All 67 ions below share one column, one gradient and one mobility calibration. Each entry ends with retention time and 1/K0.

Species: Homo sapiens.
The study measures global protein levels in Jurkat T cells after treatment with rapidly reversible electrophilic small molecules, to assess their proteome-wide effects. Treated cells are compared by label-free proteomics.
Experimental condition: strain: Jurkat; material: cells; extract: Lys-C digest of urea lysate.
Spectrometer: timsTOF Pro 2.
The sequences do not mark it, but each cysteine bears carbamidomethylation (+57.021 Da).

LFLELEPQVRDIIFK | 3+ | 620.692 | 45.8 min | 0.804
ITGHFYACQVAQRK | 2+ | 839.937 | 20.3 min | 1.089
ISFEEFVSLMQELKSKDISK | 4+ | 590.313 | 47.3 min | 0.830
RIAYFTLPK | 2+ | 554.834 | 30.7 min | 0.919
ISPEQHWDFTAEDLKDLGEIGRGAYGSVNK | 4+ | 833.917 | 39.4 min | 1.038
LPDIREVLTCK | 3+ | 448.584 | 35.1 min | 0.748
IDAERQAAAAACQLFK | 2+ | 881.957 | 35.2 min | 1.105
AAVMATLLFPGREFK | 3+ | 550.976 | 40.1 min | 0.892
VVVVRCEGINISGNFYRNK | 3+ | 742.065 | 29.7 min | 1.007
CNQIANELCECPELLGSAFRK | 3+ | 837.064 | 37.8 min | 1.032
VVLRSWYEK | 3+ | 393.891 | 26.1 min | 0.728
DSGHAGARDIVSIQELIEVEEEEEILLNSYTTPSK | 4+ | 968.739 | 50.4 min | 1.079
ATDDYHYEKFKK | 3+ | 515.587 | 16.4 min | 0.756
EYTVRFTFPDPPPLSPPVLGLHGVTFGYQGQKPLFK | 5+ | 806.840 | 45.9 min | 1.052
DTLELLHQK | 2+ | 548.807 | 27.0 min | 0.896
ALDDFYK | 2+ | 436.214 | 28.3 min | 0.768
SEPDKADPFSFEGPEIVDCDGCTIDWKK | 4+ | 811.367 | 37.8 min | 0.986
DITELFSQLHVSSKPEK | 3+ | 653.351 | 38.9 min | 0.890
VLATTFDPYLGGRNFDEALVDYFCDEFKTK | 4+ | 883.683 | 50.4 min | 1.094
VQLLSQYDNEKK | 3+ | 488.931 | 24.0 min | 0.784
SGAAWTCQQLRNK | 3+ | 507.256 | 21.2 min | 0.771
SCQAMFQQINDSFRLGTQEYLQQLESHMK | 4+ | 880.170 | 48.5 min | 1.041
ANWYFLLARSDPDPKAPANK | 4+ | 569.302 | 36.0 min | 0.918
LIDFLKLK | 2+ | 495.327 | 37.1 min | 0.859
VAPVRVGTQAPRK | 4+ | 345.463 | 15.8 min | 0.714
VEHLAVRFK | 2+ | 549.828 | 21.6 min | 0.906
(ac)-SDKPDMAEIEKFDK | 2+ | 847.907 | 29.7 min | 1.065
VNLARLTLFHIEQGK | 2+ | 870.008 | 35.6 min | 1.103
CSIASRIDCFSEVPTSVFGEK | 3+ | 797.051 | 39.1 min | 1.022
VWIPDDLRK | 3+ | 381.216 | 29.5 min | 0.711
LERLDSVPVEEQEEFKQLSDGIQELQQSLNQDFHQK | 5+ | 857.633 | 50.3 min | 1.024
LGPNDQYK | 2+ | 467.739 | 18.1 min | 0.808
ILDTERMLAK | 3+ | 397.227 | 25.9 min | 0.713
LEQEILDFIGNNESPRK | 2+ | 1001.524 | 37.8 min | 1.186
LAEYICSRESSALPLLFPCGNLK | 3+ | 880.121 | 42.5 min | 1.108
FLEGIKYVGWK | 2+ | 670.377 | 45.6 min | 1.006
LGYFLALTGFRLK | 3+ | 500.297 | 44.9 min | 0.835
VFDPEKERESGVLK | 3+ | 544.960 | 22.8 min | 0.839
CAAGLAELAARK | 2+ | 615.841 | 24.8 min | 0.948
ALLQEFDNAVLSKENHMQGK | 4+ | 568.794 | 35.3 min | 0.830
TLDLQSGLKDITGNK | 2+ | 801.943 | 34.3 min | 1.071
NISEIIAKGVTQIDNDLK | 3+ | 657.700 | 45.4 min | 0.930
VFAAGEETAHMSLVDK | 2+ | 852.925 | 28.5 min | 1.139
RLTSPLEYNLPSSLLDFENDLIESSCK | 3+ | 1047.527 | 52.0 min | 1.055
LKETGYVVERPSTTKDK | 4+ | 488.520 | 17.8 min | 0.803
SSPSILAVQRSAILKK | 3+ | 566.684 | 27.4 min | 0.852
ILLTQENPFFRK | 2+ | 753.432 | 35.6 min | 1.048
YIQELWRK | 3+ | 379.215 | 26.7 min | 0.710
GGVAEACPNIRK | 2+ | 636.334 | 17.6 min | 0.922
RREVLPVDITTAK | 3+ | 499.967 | 25.7 min | 0.858
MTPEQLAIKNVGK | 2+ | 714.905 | 27.1 min | 1.029
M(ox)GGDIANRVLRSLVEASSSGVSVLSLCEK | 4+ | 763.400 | 49.3 min | 1.011
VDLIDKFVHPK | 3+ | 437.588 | 32.5 min | 0.729
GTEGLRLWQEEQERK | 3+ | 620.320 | 25.6 min | 0.875
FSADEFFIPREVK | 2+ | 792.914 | 37.4 min | 1.078
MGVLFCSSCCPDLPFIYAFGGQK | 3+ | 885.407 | 51.4 min | 1.069
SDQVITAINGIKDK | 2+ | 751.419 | 28.5 min | 1.069
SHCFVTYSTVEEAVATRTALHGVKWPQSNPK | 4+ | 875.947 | 35.4 min | 1.059
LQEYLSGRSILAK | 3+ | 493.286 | 28.6 min | 0.824
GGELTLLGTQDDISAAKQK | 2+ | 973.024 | 30.8 min | 1.210
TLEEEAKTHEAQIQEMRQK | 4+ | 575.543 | 24.5 min | 0.856
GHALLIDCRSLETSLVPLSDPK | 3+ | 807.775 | 38.0 min | 1.076
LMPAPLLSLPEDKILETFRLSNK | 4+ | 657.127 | 48.3 min | 0.925
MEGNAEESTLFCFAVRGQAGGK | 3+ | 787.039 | 36.3 min | 0.999
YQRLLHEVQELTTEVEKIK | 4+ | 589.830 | 39.2 min | 0.878
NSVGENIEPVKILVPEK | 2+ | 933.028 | 33.8 min | 1.156
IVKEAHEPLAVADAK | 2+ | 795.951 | 20.2 min | 1.052